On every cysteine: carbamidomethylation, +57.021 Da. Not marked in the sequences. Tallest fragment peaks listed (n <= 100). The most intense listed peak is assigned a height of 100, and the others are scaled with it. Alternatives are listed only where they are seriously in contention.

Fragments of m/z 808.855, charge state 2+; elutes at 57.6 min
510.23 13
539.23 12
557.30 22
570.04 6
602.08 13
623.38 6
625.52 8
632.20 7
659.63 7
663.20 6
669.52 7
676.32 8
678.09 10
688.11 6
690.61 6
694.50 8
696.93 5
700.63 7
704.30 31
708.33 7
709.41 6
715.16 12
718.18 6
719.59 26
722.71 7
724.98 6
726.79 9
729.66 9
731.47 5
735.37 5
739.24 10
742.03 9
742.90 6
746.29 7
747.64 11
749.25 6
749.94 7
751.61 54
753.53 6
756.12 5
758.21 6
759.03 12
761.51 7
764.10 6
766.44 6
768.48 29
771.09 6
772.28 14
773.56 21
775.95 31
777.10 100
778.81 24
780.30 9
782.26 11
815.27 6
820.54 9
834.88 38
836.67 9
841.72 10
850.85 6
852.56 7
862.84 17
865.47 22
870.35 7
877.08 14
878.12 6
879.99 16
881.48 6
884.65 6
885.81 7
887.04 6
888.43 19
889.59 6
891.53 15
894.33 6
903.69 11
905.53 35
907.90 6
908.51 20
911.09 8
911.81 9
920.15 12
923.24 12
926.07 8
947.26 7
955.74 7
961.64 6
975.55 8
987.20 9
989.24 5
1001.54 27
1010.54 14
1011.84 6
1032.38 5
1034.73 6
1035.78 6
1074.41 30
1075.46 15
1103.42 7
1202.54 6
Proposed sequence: DGIEKGFREAM(+15.99)SCT
Probability: 90%
Other contenders: nothing close
Modifications: oxidation on M11 | Elemental formula: C65H105N19O25S2 | Matched intensity: 10% | Cleavages seen: 6 of 13 | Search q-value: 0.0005 | Protein match: Probable transketolase (SPBC2G5.05, Q9URM2) | Location: 230-243 | Species: Schizosaccharomyces pombe | Precursor neutral mass: 1615.695 Da | Order taken from the database: G2-E4, G6-F7, R8-E9, M11-T14
Fragment matches: y13(2+) = 751.61 | y7 = 870.35 | b9 = 1032.38 | y9 = 1074.41 | y9 M+1 = 1075.46 | b10 = 1103.42 | y10 = 1202.54

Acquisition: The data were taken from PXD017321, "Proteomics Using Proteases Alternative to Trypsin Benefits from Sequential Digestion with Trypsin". Sample from Schizosaccharomyces pombe OY26. Note that the data were acquired on LTQ Orbitrap Elite with CID fragmentation. Low-resolution MS/MS; allow 0.5 m/z on fragment masses.